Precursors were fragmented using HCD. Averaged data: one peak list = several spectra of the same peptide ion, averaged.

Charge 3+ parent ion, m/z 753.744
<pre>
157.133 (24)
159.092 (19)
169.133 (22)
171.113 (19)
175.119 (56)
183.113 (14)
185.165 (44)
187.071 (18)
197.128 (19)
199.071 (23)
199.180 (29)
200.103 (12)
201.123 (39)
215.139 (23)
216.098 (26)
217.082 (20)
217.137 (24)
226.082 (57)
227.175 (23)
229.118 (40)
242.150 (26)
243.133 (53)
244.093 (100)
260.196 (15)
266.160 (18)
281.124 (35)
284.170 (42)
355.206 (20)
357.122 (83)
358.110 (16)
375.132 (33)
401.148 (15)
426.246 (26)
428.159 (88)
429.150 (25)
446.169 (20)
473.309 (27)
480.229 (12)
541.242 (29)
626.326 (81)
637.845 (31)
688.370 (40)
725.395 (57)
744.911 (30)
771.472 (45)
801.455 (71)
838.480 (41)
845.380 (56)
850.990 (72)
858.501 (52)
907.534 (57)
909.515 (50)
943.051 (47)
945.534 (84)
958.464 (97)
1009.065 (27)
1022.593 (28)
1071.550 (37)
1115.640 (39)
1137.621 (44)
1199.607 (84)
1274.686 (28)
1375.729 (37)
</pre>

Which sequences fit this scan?
ENMALVLITHDLALVAEAAHK 99%

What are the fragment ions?
284.170 [y2+ +HK] | 355.206 [y3+ +A] | 426.246 [y4+ +A] | 626.326 [y6+ +AE] | 725.395 [y7+ +V] | 838.480 [y8+ +L] | 909.515 [y9+ +A] | 1022.593 [y10+ +L] | 1137.621 [y11+ +D] | 1274.686 [y12+ +H] | 637.845 [y12++] | 1375.729 [y13+ +T] | 688.370 [y13++] | 744.911 [y14++ +I] | 801.455 [y15++ +L] | 850.990 [y16++ +V] | 907.534 [y17++ +L] | 943.051 [y18++ +A] | 244.093 [b2+ +EN] | 375.132 [b3+ +M] | 446.169 [b4+ +A] | 266.160 [y2-H2O+] | 226.082 [b2-H2O+] | 357.122 [b3-H2O+] | 358.110 [b3-NH3+] | 428.159 [b4-H2O+] | 429.150 [b4-NH3+] | 541.242 [b5-H2O+] | 216.098 [a2+] | 171.113 [int. VA] | 197.128 [int. IT-H2O] | 199.180 [int. LI-CO] | 201.123 [int. DL-CO] | 215.139 [int. IT] | 227.175 [int. LI] | 229.118 [int. DL]

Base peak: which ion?
m/z 244.093 corresponds to b2+, i.e. the first 2 residues (EN), charge 1+.